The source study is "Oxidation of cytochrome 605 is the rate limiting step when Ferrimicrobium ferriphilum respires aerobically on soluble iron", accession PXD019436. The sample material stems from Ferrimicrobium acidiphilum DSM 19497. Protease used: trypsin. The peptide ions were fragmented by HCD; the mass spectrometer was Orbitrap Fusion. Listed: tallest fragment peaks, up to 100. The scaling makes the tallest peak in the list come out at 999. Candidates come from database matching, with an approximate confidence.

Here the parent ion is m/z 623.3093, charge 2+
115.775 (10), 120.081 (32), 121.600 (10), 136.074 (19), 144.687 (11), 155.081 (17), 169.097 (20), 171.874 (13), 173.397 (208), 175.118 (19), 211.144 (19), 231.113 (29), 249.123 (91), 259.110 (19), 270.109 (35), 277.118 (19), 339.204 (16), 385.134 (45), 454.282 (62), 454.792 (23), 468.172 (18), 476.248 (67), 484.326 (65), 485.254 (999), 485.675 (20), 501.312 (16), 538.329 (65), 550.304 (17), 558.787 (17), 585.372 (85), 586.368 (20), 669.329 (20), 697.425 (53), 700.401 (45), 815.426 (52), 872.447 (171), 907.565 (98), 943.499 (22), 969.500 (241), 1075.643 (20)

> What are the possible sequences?
EFPGDDTPIVR
Reliability: 99%

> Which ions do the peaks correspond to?
mz,ion
120.081,F immonium
155.081,int. PG
175.118,y1+
211.144,int. PI
249.123,a2+
259.110,b2-H2O+
270.109,int. PGD
277.118,b2+
385.134,int. PGDD
476.248,y9-H2O++
484.326,y4+
485.254,y9++
558.787,y10++
585.372,y5+
700.401,y6+
815.426,y7+
872.447,y8+
969.500,y9+

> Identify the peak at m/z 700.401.
The ion y6+ accounts for m/z 700.401: the last 6 residues (DTPIVR), charge 1+.

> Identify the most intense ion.
mz=485.254; ion=y9++; description=the last 9 residues (PGDDTPIVR), charge 2+